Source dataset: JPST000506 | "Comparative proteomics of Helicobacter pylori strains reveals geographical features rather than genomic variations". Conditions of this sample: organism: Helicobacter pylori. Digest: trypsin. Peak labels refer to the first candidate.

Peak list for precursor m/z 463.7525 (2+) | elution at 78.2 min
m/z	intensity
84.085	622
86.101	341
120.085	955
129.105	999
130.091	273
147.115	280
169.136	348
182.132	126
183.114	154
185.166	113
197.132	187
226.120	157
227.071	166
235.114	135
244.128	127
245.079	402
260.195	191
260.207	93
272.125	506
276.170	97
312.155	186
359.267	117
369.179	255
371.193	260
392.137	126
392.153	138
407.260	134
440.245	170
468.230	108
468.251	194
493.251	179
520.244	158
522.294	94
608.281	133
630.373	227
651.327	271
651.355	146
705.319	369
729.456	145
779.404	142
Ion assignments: 147.12 is y1+ +K, 260.20 is y2+ +I, 407.26 is y3+ +F, 522.29 is y4+ +D, 651.33 is y5+ +E, 276.17 is b2+ +FK, 520.24 is b4+ +ED
Rank 1: FKEDFIK (more likely than not)